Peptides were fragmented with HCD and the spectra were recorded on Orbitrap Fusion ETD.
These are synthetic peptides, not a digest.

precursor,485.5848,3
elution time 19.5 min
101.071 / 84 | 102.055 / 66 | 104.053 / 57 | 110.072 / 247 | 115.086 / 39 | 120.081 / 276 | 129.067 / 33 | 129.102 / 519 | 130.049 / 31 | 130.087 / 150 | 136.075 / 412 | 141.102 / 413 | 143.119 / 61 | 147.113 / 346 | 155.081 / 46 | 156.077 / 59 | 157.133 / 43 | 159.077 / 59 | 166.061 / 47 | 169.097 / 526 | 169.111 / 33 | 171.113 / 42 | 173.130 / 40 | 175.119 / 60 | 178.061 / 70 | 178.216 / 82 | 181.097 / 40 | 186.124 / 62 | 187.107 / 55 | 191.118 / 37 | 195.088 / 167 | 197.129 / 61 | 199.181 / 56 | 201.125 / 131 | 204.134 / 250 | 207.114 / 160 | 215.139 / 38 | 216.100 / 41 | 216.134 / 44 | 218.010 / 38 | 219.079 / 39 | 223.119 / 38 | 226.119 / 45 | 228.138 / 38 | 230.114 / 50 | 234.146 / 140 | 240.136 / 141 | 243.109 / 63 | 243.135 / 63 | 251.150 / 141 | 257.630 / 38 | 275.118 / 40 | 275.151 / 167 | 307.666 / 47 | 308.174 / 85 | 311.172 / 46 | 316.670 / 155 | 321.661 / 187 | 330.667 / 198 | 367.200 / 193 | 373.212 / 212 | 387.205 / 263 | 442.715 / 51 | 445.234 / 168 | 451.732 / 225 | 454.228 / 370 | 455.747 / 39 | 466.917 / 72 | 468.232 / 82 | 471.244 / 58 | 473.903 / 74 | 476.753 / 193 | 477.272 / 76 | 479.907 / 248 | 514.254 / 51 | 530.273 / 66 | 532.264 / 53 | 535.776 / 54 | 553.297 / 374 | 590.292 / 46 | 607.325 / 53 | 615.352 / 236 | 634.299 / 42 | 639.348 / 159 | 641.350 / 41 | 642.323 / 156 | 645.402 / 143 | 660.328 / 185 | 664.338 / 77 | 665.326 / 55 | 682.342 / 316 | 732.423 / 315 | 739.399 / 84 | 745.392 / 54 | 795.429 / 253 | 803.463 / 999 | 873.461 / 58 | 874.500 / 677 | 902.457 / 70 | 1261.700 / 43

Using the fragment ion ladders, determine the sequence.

The precursor at m/z 485.5848 with charge 3+ has a neutral mass of 1453.733 Da.

y fragments, read from the C-terminus, starting with one water and one proton (19.018):
y1 147.113: +128.095 = K
y2 204.134: +57.021 = G
y3 367.200: +163.066 = Y
y4 454.228: +87.028 = S
y5 553.297: +99.069 = V
y6 682.342: +129.045 = E
y7 795.429: +113.087 = L/I
The gap from the last y ion to the whole peptide (MH+) is 659.31, which corresponds to an unresolved gap

b series, N-terminal residue first, counted from a proton (1.007):
b2 195.088: +194.081 = maybe G + H; order not shown
b3 308.174: +113.086 = L/I
b4 445.234: +137.060 = H
b5 532.264: +87.030 = S
b6 660.328: +128.064 = Q
b8 902.457: +242.129 = maybe E + L/I, or K + N; order not shown

Together the steps give [gap 194.081]LHSQLEVSYGK, with each open stretch written as its mass. Any L could be I.

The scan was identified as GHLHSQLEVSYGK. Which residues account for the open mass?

194.081 Da is GH, whose residues add up to 194.080.
The whole peptide comes to 1453.731 Da, against 1453.733 measured.

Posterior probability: 0.99
What each peak is: y1 +K (147.113), y2 +G (204.134), y3 +Y (367.200), y4 +S (454.228), y5 +V (553.297), y6 +E (682.342), y7 +L (795.429), b2 +GH (195.088), b3 +L (308.174), b4 +H (445.234), b4^2 (223.119), b5 +S (532.264), b6 +Q (660.328), b6^2 (330.667), b7^2 +L (387.205), b8 +E (902.457), b8^2 (451.732), y1-H2O (129.102), y1-NH3 (130.087), y2-H2O (186.124), y2-NH3 (187.107), y6-H2O (664.338), y6-NH3 (665.326), b5-H2O (514.254), b5-H2O^2 (257.630), b6-H2O (642.323), b6-H2O^2 (321.661), b8-H2O^2 (442.715), b10-H2O^2 (535.776), parent-NH3^3 (479.907), immonium Q (101.071), immonium E (102.055), immonium H (110.072), immonium Y (136.075)